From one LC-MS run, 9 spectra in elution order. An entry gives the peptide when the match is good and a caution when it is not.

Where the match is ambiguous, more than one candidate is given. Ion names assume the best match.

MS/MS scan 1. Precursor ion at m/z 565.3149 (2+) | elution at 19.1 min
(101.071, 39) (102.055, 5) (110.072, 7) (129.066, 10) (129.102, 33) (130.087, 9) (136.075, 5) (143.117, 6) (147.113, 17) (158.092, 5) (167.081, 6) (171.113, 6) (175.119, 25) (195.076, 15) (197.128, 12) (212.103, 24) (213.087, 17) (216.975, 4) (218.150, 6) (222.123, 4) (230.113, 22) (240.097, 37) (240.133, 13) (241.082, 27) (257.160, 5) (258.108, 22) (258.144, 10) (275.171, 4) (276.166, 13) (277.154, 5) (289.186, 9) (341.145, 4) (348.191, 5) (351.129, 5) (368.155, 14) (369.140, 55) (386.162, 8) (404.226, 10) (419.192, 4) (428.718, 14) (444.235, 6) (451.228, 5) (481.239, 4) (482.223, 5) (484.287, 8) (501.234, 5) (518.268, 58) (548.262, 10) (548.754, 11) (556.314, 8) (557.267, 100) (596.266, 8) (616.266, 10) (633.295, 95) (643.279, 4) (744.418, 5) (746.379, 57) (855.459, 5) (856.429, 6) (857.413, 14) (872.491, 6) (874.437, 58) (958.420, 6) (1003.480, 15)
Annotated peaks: 101.071 -> imm. Q | 129.102 -> y1-H2O | 147.113 -> y1 | 240.133 -> b2-H2O | 258.144 -> b2 | 130.087 -> y1-NH3 | 556.314 -> p-H2O^2 | 872.491 -> y7 | 102.055 -> a1 | 257.160 -> y2-H2O | 855.459 -> b7 | 744.418 -> y6 | 275.171 -> y2
Leading candidate: EKQQELVQK
Certainty: 0.70
Other candidates: TQLNPTSLQK, probability 0.05
Measured neutral mass: 1128.615 Da
Probable co-eluting peptide: QEQIDNQTR (2+, m/z 566.27): 175.119 -> y1 | 258.108 -> b2 | 276.166 -> y2 | 404.226 -> y3 | 518.268 -> y4 | 633.295 -> y5 | 746.379 -> y6 | 874.437 -> y7 | 1003.480 -> y8

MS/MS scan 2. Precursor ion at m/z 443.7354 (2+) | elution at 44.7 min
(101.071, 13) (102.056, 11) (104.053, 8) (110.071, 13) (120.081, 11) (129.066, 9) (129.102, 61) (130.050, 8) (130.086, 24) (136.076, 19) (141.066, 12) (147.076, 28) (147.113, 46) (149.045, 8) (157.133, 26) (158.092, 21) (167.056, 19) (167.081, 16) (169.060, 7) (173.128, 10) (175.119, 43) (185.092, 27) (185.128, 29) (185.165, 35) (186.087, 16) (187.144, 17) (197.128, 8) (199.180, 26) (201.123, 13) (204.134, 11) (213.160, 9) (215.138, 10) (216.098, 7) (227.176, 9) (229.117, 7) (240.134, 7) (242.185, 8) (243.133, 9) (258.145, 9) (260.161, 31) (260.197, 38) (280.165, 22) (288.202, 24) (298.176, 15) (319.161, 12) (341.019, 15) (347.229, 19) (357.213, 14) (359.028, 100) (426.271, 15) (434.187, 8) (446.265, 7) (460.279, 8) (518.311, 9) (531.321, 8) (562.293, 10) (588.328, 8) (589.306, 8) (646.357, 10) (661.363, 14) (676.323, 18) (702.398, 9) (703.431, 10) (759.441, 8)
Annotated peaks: 175.119 -> y1 | 288.202 -> y2 | 280.165 -> b3-H2O | 158.092 -> y1-NH3 | 298.176 -> b3 | 201.123 -> b2 | 102.056 -> imm. E | 173.128 -> a2
Leading candidate: SLPGEDLR
Certainty: 0.90
Modifications: none; Matched intensity: 14%; Backbone bonds with an ion: 4 of 7; From protein: Peroxisome biogenesis factor 10 (PEX10, O60683); Position in protein: 205-212; Measured neutral mass: 885.456 Da

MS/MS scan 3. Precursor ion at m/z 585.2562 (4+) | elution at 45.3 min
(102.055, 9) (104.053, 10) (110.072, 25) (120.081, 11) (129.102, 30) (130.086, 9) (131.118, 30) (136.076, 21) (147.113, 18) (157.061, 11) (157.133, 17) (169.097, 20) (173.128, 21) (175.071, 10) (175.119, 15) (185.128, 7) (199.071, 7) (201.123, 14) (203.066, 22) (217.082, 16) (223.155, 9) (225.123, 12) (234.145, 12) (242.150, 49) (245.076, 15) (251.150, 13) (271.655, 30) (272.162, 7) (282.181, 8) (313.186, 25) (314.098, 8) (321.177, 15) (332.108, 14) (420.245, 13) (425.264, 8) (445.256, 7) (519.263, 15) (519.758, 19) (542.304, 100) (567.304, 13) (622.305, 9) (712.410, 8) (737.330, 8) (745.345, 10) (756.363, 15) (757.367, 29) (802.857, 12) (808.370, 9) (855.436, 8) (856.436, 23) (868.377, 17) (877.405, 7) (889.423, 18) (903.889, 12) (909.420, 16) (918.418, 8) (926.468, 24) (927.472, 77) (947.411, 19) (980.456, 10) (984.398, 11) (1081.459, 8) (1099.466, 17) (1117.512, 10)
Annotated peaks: 129.102 -> y1-H2O | 110.072 -> imm. H | 173.128 -> a2 | 947.411 -> y18^2 | 147.113 -> y1 | 868.377 -> y16^2 | 909.420 -> y9 | 321.177 -> y3 | 201.123 -> b2 | 332.108 -> SDE internal | 420.245 -> y4 | 234.145 -> y2 | 903.889 -> y17^2 | 802.857 -> y15^2 | 980.456 -> y10 | 745.345 -> y14^2 | 104.053 -> imm. M | 1117.512 -> y11 | 130.086 -> y1-NH3 | 622.305 -> y6 | 102.055 -> imm. E | 808.370 -> y8 | 737.330 -> y7 | 314.098 -> SDE-H2O internal
Leading candidate: LSDESAMDEDKHATADSDVSSK
Certainty: 0.99
Modifications: none; Matched intensity: 30%; Backbone bonds with an ion: 16 of 21; From protein: BTB/POZ domain-containing protein 8 (BTBD8, Q5XKL5); Position in protein: 1179-1200; Measured neutral mass: 2336.996 Da
Probable co-eluting peptide: LQAVTDDHIR (2+, m/z 584.31): 175.119 -> y1 | 242.150 -> b2 | 313.186 -> b3 | 425.264 -> y3 | 756.363 -> y6 | 855.436 -> y7 | 926.468 -> y8

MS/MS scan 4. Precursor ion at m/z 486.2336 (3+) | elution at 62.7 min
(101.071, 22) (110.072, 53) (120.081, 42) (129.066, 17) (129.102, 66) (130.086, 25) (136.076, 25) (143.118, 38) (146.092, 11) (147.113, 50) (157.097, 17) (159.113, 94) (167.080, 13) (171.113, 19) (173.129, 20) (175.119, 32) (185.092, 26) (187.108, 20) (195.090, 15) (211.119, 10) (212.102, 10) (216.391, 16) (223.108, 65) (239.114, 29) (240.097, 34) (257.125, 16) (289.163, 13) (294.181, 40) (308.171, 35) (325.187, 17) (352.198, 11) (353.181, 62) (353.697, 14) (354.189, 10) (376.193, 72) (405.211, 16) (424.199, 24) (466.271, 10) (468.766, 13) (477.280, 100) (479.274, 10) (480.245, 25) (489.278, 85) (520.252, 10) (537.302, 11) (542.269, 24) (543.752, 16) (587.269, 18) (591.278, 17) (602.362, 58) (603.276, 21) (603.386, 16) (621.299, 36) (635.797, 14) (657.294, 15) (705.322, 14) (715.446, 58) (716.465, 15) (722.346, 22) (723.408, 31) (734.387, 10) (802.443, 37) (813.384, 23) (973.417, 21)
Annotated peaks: 159.113 -> a2 | 353.181 -> b4-H2O | 110.072 -> imm. H | 175.119 -> y1 | 424.199 -> y11^3 | 542.269 -> y4 | 813.384 -> y7 | 973.417 -> y8 | 187.108 -> b2 | 587.269 -> y10^2 | 405.211 -> y3 | 543.752 -> y9^2 | 657.294 -> y5 | 635.797 -> y11^2 | 466.271 -> b5-H2O
Leading candidate: SVPSLC[Carbamidomethyl]GVDHTER
Certainty: 0.99
Modifications: carbamidomethylation on C6; Matched intensity: 24%; Backbone bonds with an ion: 9 of 12; From protein: Protein kinase C gamma type (PRKCG, P05129); Position in protein: 145-157; Measured neutral mass: 1455.679 Da
Probable co-eluting peptide: LGHPDTLNQGEFK (3+, m/z 485.91): 147.113 -> y1 | 171.113 -> b2 | 294.181 -> y2 | 308.171 -> b3 | 480.245 -> y4 | 520.252 -> b5 | 621.299 -> b6 | 722.346 -> y6 | 734.387 -> b7

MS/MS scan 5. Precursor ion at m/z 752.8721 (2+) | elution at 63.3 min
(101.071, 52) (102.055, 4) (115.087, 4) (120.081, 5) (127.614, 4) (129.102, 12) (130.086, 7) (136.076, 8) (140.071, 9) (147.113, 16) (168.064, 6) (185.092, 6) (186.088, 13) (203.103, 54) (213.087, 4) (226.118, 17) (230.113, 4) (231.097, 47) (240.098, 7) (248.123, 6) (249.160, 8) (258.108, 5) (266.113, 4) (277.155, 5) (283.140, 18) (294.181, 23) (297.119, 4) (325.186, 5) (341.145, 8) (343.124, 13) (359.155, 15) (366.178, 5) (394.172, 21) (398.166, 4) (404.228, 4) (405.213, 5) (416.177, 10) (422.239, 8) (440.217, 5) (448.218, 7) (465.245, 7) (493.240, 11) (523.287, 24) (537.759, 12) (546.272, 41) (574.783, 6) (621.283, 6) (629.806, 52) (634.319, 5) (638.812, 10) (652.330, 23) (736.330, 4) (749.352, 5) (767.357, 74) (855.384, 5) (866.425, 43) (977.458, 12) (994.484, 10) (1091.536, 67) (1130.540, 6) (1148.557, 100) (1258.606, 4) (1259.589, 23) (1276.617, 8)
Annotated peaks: 101.071 -> imm. Q | 147.113 -> y1 | 129.102 -> y1-H2O | 249.160 -> a2 | 136.076 -> imm. Y | 130.086 -> y1-NH3 | 277.155 -> b2 | 440.217 -> b3 | 102.055 -> imm. E
Leading candidate: LYYDKEQTVSMK
Certainty: 0.90
Modifications: none; Matched intensity: 11%; Backbone bonds with an ion: 3 of 11; From protein: Carbonic anhydrase 4 (CA4, P22748); Position in protein: 256-267; Measured neutral mass: 1503.730 Da

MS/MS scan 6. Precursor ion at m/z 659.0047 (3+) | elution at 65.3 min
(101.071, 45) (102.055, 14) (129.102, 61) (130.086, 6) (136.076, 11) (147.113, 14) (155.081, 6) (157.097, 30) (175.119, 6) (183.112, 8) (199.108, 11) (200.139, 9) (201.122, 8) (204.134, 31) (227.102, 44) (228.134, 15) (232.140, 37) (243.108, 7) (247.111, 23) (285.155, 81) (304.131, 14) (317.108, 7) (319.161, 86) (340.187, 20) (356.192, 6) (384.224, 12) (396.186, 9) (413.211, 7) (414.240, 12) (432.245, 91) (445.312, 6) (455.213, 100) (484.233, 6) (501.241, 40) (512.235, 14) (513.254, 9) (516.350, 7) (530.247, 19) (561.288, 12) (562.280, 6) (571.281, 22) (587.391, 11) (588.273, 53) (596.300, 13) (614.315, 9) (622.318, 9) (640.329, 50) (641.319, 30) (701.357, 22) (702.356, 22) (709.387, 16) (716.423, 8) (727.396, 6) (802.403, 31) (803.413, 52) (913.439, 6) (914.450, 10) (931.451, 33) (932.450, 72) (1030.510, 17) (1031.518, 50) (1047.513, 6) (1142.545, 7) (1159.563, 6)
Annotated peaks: 129.102 -> y1-H2O | 802.403 -> y15^2 | 1030.510 -> y10-NH3 | 709.387 -> b7-H2O | 102.055 -> a1 | 147.113 -> y1 | 596.300 -> b6-H2O | 587.391 -> y6 | 614.315 -> b6 | 513.254 -> b10-H2O^2 | 716.423 -> y7 | 516.350 -> y5 | 727.396 -> b7 | 130.086 -> y1-NH3 | 445.312 -> y4 | 1047.513 -> y10
Leading candidate: EGGKELLSNDESEAAGLKK
Certainty: 0.90
Modifications: none; Matched intensity: 15%; Backbone bonds with an ion: 9 of 18; From protein: PH and SEC7 domain-containing protein 3 (PSD3, Q9NYI0); Position in protein: 990-1008; Measured neutral mass: 1973.992 Da
Probable co-eluting peptide: GVQVETISPGDGR (2+, m/z 657.84): 157.097 -> b2 | 175.119 -> y1 | 232.140 -> y2 | 285.155 -> b3 | 384.224 -> b4 | 501.241 -> y5 | 588.273 -> y6 | 701.357 -> y7 | 931.451 -> y9

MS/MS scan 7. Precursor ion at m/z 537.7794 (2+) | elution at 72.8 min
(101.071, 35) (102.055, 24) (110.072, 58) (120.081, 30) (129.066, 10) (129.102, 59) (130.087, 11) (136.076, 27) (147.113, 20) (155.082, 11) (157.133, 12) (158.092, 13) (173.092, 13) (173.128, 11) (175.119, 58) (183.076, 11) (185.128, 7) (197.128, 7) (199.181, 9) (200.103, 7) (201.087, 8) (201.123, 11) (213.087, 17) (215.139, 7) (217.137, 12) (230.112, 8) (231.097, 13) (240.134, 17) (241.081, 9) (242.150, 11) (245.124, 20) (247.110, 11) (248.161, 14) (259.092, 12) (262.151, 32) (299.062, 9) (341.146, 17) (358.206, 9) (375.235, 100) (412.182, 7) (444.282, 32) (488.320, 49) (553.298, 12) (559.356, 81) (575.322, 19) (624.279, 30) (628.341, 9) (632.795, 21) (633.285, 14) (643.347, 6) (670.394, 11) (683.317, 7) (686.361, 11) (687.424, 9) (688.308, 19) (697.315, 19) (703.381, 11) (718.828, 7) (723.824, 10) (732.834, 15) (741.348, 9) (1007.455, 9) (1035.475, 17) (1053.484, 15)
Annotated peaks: 129.102 -> y1-H2O | 101.071 -> imm. Q | 444.282 -> y4 | 102.055 -> a1 | 147.113 -> y1 | 575.322 -> y5 | 248.161 -> y2 | 231.097 -> a2 | 259.092 -> b2 | 130.087 -> y1-NH3 | 703.381 -> y6 | 686.361 -> y6-NH3 | 241.081 -> b2-H2O
Leading candidate: EELQMPVTK
Certainty: 0.90
Modifications: none; Matched intensity: 22%; Backbone bonds with an ion: 6 of 8; From protein: Katanin p60 ATPase-containing subunit A-like 1 (KATNAL1, Q9BW62); Position in protein: 450-458; Measured neutral mass: 1073.544 Da

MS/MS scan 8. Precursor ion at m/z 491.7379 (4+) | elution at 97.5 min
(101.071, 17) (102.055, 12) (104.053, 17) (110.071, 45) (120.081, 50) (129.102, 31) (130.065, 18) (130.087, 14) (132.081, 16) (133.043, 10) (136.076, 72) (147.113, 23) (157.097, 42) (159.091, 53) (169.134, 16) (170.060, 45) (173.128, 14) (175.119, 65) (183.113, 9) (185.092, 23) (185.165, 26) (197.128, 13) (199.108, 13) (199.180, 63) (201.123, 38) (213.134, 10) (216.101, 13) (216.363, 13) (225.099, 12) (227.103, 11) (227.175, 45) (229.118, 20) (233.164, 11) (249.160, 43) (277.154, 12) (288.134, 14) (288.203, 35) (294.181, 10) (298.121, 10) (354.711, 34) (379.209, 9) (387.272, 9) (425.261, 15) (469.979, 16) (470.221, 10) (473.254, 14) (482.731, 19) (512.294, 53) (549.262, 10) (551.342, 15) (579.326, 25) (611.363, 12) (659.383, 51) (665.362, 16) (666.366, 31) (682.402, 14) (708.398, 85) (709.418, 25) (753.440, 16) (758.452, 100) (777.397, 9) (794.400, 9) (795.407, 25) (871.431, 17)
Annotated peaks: 175.119 -> y1 | 159.091 -> imm. W | 512.294 -> y4 | 110.071 -> imm. H | 157.097 -> a2 | 288.203 -> y2 | 354.711 -> y6^2 | 185.092 -> b2 | 104.053 -> imm. M | 101.071 -> imm. Q | 469.979 -> y15^4 | 425.261 -> y3 | 611.363 -> y5 | 102.055 -> imm. E | 213.134 -> y3^2 | 133.043 -> imm. C(cam)
Leading candidate: SPEWQMC[Carbamidomethyl]HSIPVSHIR
Certainty: 0.90
Modifications: carbamidomethylation on C7; Matched intensity: 28%; Backbone bonds with an ion: 8 of 15; From protein: RasGAP-activating-like protein 1 (RASAL1, O95294); Position in protein: 605-620; Measured neutral mass: 1962.922 Da

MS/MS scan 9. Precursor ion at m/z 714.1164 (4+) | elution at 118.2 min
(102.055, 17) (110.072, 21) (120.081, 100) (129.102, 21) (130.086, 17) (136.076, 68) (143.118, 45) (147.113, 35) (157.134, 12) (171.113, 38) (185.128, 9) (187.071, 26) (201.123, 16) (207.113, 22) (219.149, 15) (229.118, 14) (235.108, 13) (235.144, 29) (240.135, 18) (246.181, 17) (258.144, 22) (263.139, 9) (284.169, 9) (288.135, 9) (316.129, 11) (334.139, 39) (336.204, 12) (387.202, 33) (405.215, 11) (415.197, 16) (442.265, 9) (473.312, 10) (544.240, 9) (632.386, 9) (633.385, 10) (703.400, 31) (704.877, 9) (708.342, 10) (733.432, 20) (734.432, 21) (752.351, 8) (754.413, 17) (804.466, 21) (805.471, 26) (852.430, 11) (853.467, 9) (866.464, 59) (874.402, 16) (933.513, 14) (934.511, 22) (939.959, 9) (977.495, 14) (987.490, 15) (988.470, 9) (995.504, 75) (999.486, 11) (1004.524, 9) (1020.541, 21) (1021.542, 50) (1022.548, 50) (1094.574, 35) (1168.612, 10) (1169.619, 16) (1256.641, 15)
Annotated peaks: 147.113 -> y1 | 110.072 -> imm. H | 129.102 -> y1-H2O | 130.086 -> y1-NH3 | 754.413 -> y6 | 102.055 -> imm. E | 336.204 -> b3 | 853.467 -> y7 | 284.169 -> y2
Leading candidate: VVHAVDGTAENGIHPLSSSEVDELIHK
Certainty: 0.60
Measured neutral mass: 2852.436 Da

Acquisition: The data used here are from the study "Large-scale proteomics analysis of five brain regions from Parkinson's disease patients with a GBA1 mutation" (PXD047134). Sample species: Homo sapiens. The digesting enzyme was trypsin. MS2 spectra: HCD, acquired on Q Exactive HF.